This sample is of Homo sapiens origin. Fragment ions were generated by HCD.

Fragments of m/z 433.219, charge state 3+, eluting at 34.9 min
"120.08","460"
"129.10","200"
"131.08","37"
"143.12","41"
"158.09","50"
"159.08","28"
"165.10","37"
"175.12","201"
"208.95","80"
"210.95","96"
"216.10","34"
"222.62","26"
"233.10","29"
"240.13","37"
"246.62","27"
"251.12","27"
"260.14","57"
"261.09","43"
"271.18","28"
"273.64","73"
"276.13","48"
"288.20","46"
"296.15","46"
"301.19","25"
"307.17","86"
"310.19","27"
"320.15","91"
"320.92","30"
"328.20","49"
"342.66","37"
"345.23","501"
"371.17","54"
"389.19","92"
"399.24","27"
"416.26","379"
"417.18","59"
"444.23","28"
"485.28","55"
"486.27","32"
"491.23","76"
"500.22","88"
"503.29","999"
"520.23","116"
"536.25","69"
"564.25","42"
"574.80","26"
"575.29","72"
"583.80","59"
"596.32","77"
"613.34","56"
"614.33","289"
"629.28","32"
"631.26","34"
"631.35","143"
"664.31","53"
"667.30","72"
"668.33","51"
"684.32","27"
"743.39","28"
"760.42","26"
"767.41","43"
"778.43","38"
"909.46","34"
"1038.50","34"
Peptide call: MKEMFQSAGIR
Estimated probability: 0.99
Mods: none | Calculated monoisotopic mass: 1296.6319 Da | Explained intensity: 73% | Backbone bonds with an ion: 10 of 10 | Precursor neutral mass: 1296.635 Da | Stretches of unproven order: none
What each peak is:
| m/z | ion |
|---|---|
| 175.12 | y1 |
| 288.20 | y2 |
| 345.23 | y3 |
| 416.26 | y4 |
| 503.29 | y5 |
| 631.35 | y6 |
| 778.43 | y7 |
| 909.46 | y8 |
| 1038.50 | y9 |
| 583.80 | y10 2+ |
| 260.14 | b2 |
| 389.19 | b3 |
| 520.23 | b4 |
| 667.30 | b5 |
| 158.09 | y1-NH3 |
| 271.18 | y2-NH3 |
| 328.20 | y3-NH3 |
| 399.24 | y4-NH3 |
| 485.28 | y5-H2O |
| 613.34 | y6-H2O |
| 614.33 | y6-NH3 |
| 307.17 | y6-H2O 2+ |
| 760.42 | y7-H2O |
| 574.80 | y10-H2O 2+ |
| 575.29 | y10-NH3 2+ |
| 371.17 | b3-H2O |
| 131.08 | internal SA-CO |
| 159.08 | internal SA |
| 216.10 | internal QS |
| 233.10 | internal EM-CO |
| 261.09 | internal EM |
| 276.13 | internal FQ |
| 536.25 | internal KEMF |
| 120.08 | imm(F) |